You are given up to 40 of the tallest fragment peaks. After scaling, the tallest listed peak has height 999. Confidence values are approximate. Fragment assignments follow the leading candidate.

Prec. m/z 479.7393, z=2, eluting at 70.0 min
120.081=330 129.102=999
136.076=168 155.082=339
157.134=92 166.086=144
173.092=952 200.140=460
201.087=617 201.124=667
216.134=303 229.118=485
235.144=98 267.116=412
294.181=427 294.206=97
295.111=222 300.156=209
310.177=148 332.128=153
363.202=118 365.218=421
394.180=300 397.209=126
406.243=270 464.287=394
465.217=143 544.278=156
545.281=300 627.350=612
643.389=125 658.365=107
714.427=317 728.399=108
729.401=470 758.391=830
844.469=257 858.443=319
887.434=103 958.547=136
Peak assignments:
y1 +F: 166.09
y2 +K: 294.18
y3 +A: 365.22
y4 +V: 464.29
y5 +Y: 627.35
y6 +M: 758.39
y7 +E: 887.43
b2 +AE: 201.09
b3 +M: 332.13
a2: 173.09
internal MYV: 394.18
internal MYVA: 465.22
Imm-F: 120.08
Imm-Y: 136.08
Best match: AEMYVAKF
Confidence in the match: confident
PTMs: none
Monoisotopic mass: 957.4630 Da
Mass error: +1.1 ppm
Share of listed intensity explained: 43%
From protein: Elongation factor 2 (EEF2, P13639)
Species: Homo sapiens
Likely interfering peptide: VEAIFSKY [z=2] - b2 229.12, b3 300.16, y2 310.18, y3 397.21, y4 544.28, y6 728.40

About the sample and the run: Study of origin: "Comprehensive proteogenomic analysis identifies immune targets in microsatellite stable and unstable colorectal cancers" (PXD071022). The sample analysed here came from Homo sapiens. Sample conditions: material: primary tumor tissue (rectum); clinical group: rectum adenocarcinoma; extract: HLA class I peptides (W6/32 immunoprecipitation). There was no protease digestion in this experiment. The mass spectrometer was Orbitrap Ascend.